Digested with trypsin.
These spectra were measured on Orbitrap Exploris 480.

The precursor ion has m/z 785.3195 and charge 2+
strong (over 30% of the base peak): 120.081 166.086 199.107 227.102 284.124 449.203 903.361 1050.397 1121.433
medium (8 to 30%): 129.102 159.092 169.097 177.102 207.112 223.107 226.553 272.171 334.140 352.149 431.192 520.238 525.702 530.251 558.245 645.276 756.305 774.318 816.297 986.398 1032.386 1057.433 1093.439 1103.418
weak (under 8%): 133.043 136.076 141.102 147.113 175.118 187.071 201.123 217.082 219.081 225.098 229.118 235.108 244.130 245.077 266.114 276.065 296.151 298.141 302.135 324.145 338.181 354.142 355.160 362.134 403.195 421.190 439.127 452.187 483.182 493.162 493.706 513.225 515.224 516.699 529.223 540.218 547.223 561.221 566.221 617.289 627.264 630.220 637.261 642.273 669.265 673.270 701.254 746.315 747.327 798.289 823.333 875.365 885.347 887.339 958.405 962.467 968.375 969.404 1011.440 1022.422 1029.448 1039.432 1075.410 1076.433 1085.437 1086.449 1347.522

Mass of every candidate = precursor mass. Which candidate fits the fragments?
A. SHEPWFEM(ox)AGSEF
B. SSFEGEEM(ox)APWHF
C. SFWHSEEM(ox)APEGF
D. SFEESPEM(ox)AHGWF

Answer C: SFWHSEEM(ox)APEGF. Matches among the b and y ions: 5 for A, 1 for B, 17 for C and 3 for D.

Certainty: almost certain, 99%
Assignments: 227.102 internal-PE, 449.203 y4, 1121.433 b9, 1050.397 b8, 199.107 internal-PE-CO, 284.124 internal-PEG, 903.361 b7, 166.086 y1, 120.081 immonium F, 223.107 y2, 558.245 b4, 1057.433 b9-CH4SO, 986.398 b8-CH4SO, 1093.439 a9, 431.192 y4-H2O, 159.092 immonium W, 207.112 a2, 774.318 b6, 645.276 b5, 525.702 b8++, 520.238 y5, 1103.418 b9-H2O, 169.097 internal-AP, 530.251 a4, 334.140 y3-H2O, 756.305 b6-H2O, 352.149 y3, 1032.386 b8-H2O, 298.141 internal-APE, 235.108 b2, 885.347 b7-H2O, 516.699 b8-H2O++, 483.182 internal-HSEE, 875.365 a7, 141.102 internal-AP-CO, 324.145 internal-WH, 1347.522 b11, 187.071 internal-EG, 217.082 internal-SE, 627.264 b5-H2O, 452.187 b7++, 561.221 b9++, 266.114 internal-PEG-H2O, 566.221 y10-H2O++, 225.098 internal-HS, 354.142 internal-HSE, 355.160 internal-APEG, 421.190 b3, 296.151 internal-WH-CO, 493.162 internal-SEEM(ox), 540.218 internal-WHSE, 219.081 internal-M(ox)A